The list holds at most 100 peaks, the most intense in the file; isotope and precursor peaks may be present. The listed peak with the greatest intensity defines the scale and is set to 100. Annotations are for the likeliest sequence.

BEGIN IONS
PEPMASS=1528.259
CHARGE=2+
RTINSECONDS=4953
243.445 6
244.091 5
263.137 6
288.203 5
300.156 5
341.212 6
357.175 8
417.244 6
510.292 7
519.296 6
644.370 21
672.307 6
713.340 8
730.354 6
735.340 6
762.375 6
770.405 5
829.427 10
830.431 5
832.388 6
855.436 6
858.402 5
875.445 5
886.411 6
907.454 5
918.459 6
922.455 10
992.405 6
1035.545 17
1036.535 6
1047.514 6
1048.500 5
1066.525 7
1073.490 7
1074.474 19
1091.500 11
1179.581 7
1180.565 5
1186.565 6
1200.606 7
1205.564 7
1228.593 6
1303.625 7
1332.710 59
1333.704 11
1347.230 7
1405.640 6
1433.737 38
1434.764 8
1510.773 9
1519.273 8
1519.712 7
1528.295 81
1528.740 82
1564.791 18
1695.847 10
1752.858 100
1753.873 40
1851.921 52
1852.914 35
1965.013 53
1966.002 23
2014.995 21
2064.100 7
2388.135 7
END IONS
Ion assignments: 288.203 [y2 +LR]; 417.244 [y3 +E]; 644.370 [y5 +VQ]; 922.455 [y7 +YD]; 1035.545 [y8 +L]; 1332.710 [y11 +PTV]; 1433.737 [y12 +T]; 1564.791 [y13 +M]; 1695.847 [y14 +M]; 1752.858 [y15 +G]; 1851.921 [y16 +V]; 1965.013 [y17 +I]; 2064.100 [y18 +V]; 735.340 [b7]; 1091.500 [b10 +EQV]; 1303.625 [b12 +IV]; 1073.490 [b10-H2O]; 1074.474 [b10-NH3]; 1186.565 [b11-H2O]; 1519.273 [prec-H2O++]; 1519.712 [prec-NH3++]; 300.156 [int TPT]; 357.175 [int EQV]; 1333.704 [y11 isotope]; 1753.873 [y15 isotope]; 1852.914 [y16 isotope]; 1966.002 [y17 isotope]
Candidate: SELSGNFEQVIVGMMTPTVLYDVQELR, probability 0.99
Explained intensity: 59%
Organism: Homo sapiens
Precursor neutral mass: 3054.503 Da
Residues whose order the peaks leave open: S1-F7, E8-Q9, P17-V19, Y21-D22, V23-Q24, L26-R27

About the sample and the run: The sample material stems from Homo sapiens. The sample: strain: HCA2-hTert; material: primary fibroblasts; genotype: wild type; treatment: heavy SILAC labeling (13C6 Arg, 13C6 Lys); time: 4 days of labeling; medium: SILAC MEM with 15% dialyzed FBS; setting: confluent quiescent culture; fraction: 7. Enzymatic digestion was performed using trypsin. Fragmentation by HCD.